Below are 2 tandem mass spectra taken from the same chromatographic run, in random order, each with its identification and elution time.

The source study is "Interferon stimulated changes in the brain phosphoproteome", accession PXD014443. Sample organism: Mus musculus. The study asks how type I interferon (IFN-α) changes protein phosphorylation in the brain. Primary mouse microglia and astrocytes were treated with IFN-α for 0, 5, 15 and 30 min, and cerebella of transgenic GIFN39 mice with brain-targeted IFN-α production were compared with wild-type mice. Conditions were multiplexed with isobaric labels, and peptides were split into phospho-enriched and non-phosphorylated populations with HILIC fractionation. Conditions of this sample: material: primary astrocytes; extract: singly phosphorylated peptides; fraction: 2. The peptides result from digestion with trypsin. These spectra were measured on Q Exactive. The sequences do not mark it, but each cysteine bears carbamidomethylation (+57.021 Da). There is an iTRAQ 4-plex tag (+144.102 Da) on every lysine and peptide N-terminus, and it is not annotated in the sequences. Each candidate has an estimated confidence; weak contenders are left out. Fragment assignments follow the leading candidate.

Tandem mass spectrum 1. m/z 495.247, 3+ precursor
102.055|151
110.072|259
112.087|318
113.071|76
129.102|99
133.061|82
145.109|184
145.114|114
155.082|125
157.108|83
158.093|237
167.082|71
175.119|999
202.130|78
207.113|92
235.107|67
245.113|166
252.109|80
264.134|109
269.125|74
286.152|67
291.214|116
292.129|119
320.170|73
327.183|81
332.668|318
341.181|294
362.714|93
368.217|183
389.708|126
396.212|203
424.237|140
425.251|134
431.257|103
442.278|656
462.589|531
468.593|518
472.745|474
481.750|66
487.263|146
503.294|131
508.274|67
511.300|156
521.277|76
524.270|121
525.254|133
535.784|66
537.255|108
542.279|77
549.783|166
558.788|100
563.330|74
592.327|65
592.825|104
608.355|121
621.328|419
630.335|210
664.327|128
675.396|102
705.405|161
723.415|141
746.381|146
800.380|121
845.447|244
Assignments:
* 175.12 = y1
* 442.28 = y4
* 202.13 = b1
* 396.21 = b3
* 525.25 = b4
* 341.18 = b5 2+
* 389.71 = b6 2+
* 157.11 = y1-H2O
* 158.09 = y1-NH3
* 425.25 = y4-NH3
* 511.30 = y5-H3PO4
* 608.36 = y6-H3PO4
* 705.41 = y7-H3PO4
* 431.26 = y8-H3PO4 2+
* 664.33 = b5-NH3
* 332.67 = b5-NH3 2+
* 472.75 = b8-H3PO4 2+
* 549.78 = b10-H3PO4 2+
* 368.22 = a3
* 462.59 = p-H3PO4 3+
* 155.08 = int(PG)
* 286.15 = int(ER)
* 102.06 = immonium E
* 110.07 = immonium H
* 112.09 = immonium R-NH3
* 145.11 = cleaved tag
ID: GGHERPPS[Phospho]PGLR
Est. probability: 99%
Retention time: 46.8 min

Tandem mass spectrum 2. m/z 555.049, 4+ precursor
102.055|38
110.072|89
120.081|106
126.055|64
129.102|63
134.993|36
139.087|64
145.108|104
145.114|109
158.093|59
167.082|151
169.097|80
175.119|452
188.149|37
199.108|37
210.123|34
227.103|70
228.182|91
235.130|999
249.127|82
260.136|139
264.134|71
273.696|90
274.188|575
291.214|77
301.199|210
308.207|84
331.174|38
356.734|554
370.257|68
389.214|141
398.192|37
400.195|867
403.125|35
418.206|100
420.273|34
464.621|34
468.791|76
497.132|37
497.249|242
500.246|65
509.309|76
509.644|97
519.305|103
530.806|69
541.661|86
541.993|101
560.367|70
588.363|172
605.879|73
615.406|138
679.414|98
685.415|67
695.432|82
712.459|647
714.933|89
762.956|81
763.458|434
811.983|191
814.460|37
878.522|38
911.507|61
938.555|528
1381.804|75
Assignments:
* 175.12 = y1
* 615.41 = y4
* 308.21 = y4 2+
* 712.46 = y5
* 356.73 = y5 2+
* 938.56 = y7
* 605.88 = y8 2+
* 679.41 = y9 2+
* 714.93 = y10 2+
* 763.46 = y11 2+
* 509.31 = y11 3+
* 811.98 = y12 2+
* 541.66 = y12 3+
* 260.14 = b1
* 331.17 = b2
* 158.09 = y1-NH3
* 695.43 = y5-NH3
* 400.20 = b3-H3PO4
* 497.25 = b4-H3PO4
* 169.10 = int(PA)
* 199.11 = int(PE-CO)
* 227.10 = int(PE)
* 370.26 = int(KP)
* 420.27 = int(FK)
* 588.36 = int(PAFK)
* 685.42 = int(PPAFK)
* 814.46 = int(PAFKPE)
* 102.06 = immonium E
* 120.08 = immonium F
* 145.11 = cleaved tag
* 509.64 = y11 3+ iso1
* 541.99 = y12 3+ iso1
ID: DAS[Phospho]PPPAFKPEPPKAR
Est. probability: 99%
Retention time: 75.2 min